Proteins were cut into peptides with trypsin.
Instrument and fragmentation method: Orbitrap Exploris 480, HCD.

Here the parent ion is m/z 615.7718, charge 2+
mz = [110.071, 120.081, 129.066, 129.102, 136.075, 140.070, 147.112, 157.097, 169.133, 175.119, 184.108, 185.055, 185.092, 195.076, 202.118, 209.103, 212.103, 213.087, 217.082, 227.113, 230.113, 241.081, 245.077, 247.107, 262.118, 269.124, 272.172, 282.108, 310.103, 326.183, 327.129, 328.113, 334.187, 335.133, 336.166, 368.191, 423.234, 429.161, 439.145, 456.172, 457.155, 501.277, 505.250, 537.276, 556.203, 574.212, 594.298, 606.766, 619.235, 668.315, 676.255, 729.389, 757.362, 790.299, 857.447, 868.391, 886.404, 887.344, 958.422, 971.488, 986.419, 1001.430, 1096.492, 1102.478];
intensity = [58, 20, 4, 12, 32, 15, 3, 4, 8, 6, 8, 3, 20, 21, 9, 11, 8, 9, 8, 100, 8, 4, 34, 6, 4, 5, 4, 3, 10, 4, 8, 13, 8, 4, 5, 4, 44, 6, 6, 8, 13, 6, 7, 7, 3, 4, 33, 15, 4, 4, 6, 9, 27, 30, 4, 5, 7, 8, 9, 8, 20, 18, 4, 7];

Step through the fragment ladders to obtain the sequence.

Converting the precursor at m/z 615.7718 (2+) to neutral mass gives 1229.529 Da.

y series | from C-terminus | start H2O + H+ (19.018):
y2 227.113: +208.095 = possibly A + H (order not shown)
y3 326.183: +99.070 = V
y4 423.234: +97.051 = P
y5 537.276: +114.042 = N
y6 594.298: +57.022 = G
y7 757.362: +163.064 = Y
y8 886.404: +129.042 = E
y9 1001.430: +115.026 = D
y10 1102.478: +101.048 = T
Beyond the last y ion, up to the whole peptide (MH+): 128.06 = Q

Result: QTDEYGNPV{208.095}, incomplete where a mass is shown.

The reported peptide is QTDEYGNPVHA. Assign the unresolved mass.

208.095 = HA (calculated 208.096)
Whole peptide: calculated 1229.531 Da, measured 1229.529.

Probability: 99%
Fragment annotation:
  110.071 imm. H
  136.075 imm. Y
  202.118 a2
  209.103 y2-H2O
  212.103 b2-H2O
  213.087 b2-NH3
  217.082 internal TD
  227.113 y2
  230.113 b2
  245.077 internal DE
  269.124 internal GNP
  326.183 y3
  327.129 b3-H2O
  328.113 b3-NH3
  334.187 internal PVH
  335.133 internal YGN
  368.191 internal GNPV
  423.234 y4
  456.172 b4-H2O
  457.155 b4-NH3
  537.276 y5
  594.298 y6
  606.766 parent-H2O++
  619.235 b5-H2O
  676.255 b6-H2O
  757.362 y7
  790.299 b7-H2O
  868.391 y8-H2O
  886.404 y8
  887.344 b8-H2O
  986.419 b9-H2O
  1001.430 y9
  1102.478 y10